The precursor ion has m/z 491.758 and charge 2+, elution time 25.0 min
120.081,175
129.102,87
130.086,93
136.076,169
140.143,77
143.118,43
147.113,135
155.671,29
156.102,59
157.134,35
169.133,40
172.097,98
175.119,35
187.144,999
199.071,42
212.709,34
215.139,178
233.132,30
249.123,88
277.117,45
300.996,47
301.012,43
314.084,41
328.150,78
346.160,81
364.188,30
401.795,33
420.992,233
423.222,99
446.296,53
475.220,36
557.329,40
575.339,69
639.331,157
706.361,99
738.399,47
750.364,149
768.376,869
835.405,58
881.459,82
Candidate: TLEEYK[+72.0211]K
Confidence: high
Modifications: lactylation on K6
Elemental formula: C44H71N9O16
Intensity explained: 61%
Backbone bonds with an ion: 4 of 6
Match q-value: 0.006
From protein: DNA topoisomerase 2-binding protein 1-A (KUF71_004597, A0AAE1HZD5)
Residues: 1320-1326
Measured neutral mass: 981.501 Da
What each peak is:
| m/z | ion |
|---|---|
| 187.14 | a2 |
| 768.38 | y5 |
| 215.14 | b2 |
| 136.08 | imm(Y) |
| 639.33 | y4 |
| 750.36 | y5-18 |
| 147.11 | y1 |
| 130.09 | y1-17 |
| 129.10 | y1-18 |
| 881.46 | y6 |
| 364.19 | YK[+72.0211] internal |

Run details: The analysed material came from Frankliniella sp. BIOUG14947-G11. The sample: material: whole insect; extract: anti-lactyllysine immunoaffinity enrichment. Peptides were produced with trypsin as the protease. Recorded with HCD fragmentation (instrument: Q Exactive HF).